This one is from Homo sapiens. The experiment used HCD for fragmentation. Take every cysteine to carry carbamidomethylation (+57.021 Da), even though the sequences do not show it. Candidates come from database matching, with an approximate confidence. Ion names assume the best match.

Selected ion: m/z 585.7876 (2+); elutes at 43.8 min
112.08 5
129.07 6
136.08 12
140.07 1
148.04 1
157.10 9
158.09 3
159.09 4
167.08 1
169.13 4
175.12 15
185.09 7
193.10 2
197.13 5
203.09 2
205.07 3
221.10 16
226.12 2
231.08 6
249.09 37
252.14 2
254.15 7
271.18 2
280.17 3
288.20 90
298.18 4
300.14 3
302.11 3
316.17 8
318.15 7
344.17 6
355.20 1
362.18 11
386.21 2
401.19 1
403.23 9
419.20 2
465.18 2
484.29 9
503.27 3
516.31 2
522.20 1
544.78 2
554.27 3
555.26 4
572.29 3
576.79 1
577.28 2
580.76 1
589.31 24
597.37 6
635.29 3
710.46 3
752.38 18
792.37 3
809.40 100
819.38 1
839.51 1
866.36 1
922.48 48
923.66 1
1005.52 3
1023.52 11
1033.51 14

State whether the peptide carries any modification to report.
Yes, modified as follows: oxidation on M1.

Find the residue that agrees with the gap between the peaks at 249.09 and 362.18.
Spacing 113.09 -> leucine or isoleucine (L/I), residue mass 113.08.

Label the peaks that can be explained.
y1: 175.12
y2: 288.20
y3: 403.23
y4: 589.31
y5: 752.38
y6: 809.40
y7: 922.48
y8: 1023.52
b2: 249.09
b3: 362.18
b4: 419.20
y1-NH3: 158.09
y2-NH3: 271.18
y3-NH3: 386.21
y4-NH3: 572.29
y6-NH3: 792.37
y8-H2O: 1005.52
y8-H2O^2: 503.27
b2-CH4SO: 185.09
b2-H2O: 231.08
b3-CH4SO: 298.18
b3-H2O: 344.17
b4-CH4SO: 355.20
b4-H2O: 401.19
a2: 221.10
precursor-H2O^2: 576.79
precursor-NH3^2: 577.28
int. WD: 302.11
int. YWD: 465.18
int. GYWD: 522.20
immonium Y: 136.08
immonium W: 159.09

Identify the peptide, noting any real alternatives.
M[Oxidation]TLGYWDIR
Confidence: confident
Also possible: nothing close

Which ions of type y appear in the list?
y1, y2, y3, y4, y5, y6, y7 and y8.

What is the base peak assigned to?
Assignment for m/z 809.40: y6, i.e. the last 6 residues (GYWDIR), charge 1+.